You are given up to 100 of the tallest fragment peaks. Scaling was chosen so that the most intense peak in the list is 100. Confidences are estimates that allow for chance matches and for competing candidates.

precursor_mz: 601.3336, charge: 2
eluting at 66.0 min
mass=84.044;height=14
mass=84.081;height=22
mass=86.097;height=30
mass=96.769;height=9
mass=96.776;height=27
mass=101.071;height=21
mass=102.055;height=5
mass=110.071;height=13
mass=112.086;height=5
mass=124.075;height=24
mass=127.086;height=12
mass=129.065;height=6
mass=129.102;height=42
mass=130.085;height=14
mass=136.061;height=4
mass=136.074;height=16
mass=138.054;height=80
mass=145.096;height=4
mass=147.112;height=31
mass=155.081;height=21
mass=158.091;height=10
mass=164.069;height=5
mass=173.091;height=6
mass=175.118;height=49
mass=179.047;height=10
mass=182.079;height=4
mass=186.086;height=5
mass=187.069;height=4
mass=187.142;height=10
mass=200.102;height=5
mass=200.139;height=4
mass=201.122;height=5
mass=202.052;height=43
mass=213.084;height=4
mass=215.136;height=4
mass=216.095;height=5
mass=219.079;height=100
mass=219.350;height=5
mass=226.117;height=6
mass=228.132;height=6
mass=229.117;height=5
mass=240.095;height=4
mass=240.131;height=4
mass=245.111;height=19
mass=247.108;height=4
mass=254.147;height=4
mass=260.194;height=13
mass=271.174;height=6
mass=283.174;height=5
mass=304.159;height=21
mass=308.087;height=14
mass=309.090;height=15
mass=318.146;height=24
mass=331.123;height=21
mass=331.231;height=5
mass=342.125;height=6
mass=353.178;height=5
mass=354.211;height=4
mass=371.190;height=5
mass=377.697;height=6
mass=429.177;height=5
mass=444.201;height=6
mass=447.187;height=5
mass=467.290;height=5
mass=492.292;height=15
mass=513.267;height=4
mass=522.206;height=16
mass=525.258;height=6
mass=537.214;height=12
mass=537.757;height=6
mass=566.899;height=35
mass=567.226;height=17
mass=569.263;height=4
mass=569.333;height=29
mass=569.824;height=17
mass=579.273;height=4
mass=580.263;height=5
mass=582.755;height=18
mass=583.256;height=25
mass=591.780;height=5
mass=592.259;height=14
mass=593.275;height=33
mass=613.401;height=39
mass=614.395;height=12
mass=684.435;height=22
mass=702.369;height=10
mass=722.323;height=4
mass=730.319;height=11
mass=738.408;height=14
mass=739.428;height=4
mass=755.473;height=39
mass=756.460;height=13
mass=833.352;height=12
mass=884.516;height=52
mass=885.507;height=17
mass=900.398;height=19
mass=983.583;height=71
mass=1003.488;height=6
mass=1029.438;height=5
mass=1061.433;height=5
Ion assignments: 84.04 = imm(E-H2O), 84.08 = imm(K-NH3), 86.10 = imm(L/I), 102.06 = imm(E), 129.10 = y_1-H2O, 130.09 = y_1-NH3, 147.11 = y_1, 155.08 = b_2-CH4SO, 219.08 = b_2, 240.13 = AAP internal, 254.15 = b_3-CH4SO, 260.19 = y_2, 318.15 = b_3, 331.23 = y_3, 354.21 = APK[Carbamidomethyl] internal, 371.19 = VEAA internal, 429.18 = b_4-H2O, 447.19 = b_4, 492.29 = y_9²⁺, 569.33 = parent-CH4SO²⁺, 613.40 = y_5, 684.44 = y_6, 755.47 = y_7, 884.52 = y_8, 983.58 = y_9
Putative IDs:
- AM[Oxidation]VEAAPK[Carbamidomethyl]AIK - 75%

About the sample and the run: Experimental condition: organism: Synechococcus; treatment: cyanophage infection. Digestion was done with trypsin. The instrument in this experiment was Q Exactive; ions were fragmented by HCD.